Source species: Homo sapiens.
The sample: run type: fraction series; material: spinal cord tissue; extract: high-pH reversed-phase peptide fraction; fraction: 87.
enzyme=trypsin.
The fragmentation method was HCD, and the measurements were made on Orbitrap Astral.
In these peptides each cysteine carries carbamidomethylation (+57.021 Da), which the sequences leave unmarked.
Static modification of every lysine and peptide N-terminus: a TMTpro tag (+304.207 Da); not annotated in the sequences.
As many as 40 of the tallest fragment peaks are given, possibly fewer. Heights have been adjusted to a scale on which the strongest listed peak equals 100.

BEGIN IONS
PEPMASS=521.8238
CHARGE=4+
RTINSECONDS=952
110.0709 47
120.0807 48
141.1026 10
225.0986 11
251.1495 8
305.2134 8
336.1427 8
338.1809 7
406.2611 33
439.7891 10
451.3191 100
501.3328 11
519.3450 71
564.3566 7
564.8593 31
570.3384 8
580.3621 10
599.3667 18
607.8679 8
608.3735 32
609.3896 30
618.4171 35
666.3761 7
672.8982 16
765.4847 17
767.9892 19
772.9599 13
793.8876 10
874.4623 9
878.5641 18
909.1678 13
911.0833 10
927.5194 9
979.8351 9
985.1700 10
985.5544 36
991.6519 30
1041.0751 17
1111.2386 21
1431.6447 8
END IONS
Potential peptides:
1. TIVFIIHSFLSAK (confident, 99%)
Mass error: -1.4 ppm; Matched intensity: 71%; Protein match: Alpha-1-syntrophin (SNTA1, Q13424); Protein positions: 485-497
Annotation: y1 451.32 | y3 609.39 | b1 406.26 | b2 519.35 | b3 618.42 | b4 765.48 | b5 878.56 | b6 991.65 | b7++ 564.86 | b8++ 608.37 | b2-H2O 501.33 | b8-H2O++ 599.37 | b9-H2O++ 672.90 | b11-H2O++ 772.96 | HS internal 225.10 | IH internal 251.15 | IHS internal 338.18 | imm H 110.07 | imm F 120.08 | intact tag 305.21